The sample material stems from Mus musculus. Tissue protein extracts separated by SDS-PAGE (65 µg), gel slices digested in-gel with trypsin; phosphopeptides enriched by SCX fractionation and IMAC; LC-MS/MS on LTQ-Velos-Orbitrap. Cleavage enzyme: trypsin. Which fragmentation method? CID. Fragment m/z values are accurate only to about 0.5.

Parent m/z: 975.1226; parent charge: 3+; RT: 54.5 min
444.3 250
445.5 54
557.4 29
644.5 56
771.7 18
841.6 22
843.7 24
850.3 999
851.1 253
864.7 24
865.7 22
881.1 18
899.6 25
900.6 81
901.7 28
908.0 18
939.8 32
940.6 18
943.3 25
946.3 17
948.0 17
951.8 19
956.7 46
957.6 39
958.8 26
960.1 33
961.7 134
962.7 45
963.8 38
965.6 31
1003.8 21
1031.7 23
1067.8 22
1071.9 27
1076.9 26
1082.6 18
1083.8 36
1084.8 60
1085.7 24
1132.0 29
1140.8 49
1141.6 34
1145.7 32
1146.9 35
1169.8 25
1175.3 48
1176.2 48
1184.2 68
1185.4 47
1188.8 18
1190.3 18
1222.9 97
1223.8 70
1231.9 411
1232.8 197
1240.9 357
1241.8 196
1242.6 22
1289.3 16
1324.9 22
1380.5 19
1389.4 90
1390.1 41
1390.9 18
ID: KVEETVATSEMD(+14.02)ESLEC(+57.02)AGAQSLPAEK (outside chance); KVE(+14.02)ETVATSEMDESLEC(+57.02)AGAQSLPAEK (outside chance); KVEE(+14.02)TVATSEMDESLEC(+57.02)AGAQSLPAEK (outside chance); KVEETVATSEMDE(+14.02)SLEC(+57.02)AGAQSLPAEK (outside chance)
Too few site-determining ions to place the modification firmly.
Ions assigned (top candidate):
* 444.3 = y(4)
* 557.4 = y(5)
* 644.5 = y(6)
* 843.7 = y(8)
* 900.6 = y(9)
* 1140.8 = b(21)^2
* 1184.2 = b(22)^2
* 1240.9 = b(23)^2
* 1324.9 = b(25)^2
* 1231.9 = b(23)-H2O^2
* 1389.4 = b(26)^2 or y(26)-H2O^2
* 445.5 = y(4) M+1
* 901.7 = y(9) M+1